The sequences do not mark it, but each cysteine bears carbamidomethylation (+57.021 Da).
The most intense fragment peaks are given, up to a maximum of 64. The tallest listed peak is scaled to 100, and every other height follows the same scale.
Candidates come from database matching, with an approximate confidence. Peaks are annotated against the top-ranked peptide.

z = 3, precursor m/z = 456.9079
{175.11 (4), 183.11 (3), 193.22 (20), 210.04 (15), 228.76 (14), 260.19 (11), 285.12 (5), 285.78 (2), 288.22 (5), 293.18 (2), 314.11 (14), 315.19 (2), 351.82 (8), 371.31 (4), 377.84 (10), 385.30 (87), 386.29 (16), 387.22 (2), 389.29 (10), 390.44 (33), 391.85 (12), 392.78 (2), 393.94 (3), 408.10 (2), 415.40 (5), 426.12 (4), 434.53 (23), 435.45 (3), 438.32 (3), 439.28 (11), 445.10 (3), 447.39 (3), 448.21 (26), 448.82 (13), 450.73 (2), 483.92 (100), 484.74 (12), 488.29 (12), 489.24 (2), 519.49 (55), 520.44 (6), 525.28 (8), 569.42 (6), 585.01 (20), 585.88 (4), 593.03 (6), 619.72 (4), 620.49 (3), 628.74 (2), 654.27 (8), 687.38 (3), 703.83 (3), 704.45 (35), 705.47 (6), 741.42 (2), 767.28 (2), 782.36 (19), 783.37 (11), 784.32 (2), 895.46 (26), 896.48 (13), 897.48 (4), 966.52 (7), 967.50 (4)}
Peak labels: y1 175.11; y2 288.22; y3 385.30; y3^2 193.22; y4^2 228.76; y5 569.42; y7^2 415.40; y8^2 483.92; y9^2 519.49; y10^2 585.01; y10^3 390.44; y4-H2O 438.32; y4-NH3 439.28; b2-H2O 183.11; b3-H2O 314.11; b7-H2O 782.36; b7-H2O^2 391.85; b8-H2O 895.46; b8-H2O^2 448.21; y3 13C 386.29; b7-H2O 13C 783.37; b8-H2O 13C 896.48
Candidate: EAMAHPYLAPIR (confident)
Precursor mass error: -0.1 ppm | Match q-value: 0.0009 | From protein: non-specific serine/threonine protein kinase (CHLRE_14g619166v5, A0A2K3CXV1) | Organism: Chlamydomonas reinhardtii | Neutral mass: 1367.702 Da

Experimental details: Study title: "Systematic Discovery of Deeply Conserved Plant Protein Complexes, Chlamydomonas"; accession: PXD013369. The sample was prepared from Chlamydomonas reinhardtii. Sample conditions: run type: fraction series; strain: UTEX 2337 (cell wall-less); material: whole cells; extract: nuclear extract (CelLytic PN kit); method: size exclusion fractionation (BioSep-SEC-s4000), Orbitrap Fusion; fraction: 27. Protease: trypsin. Fragment m/z values are accurate only to about 0.5.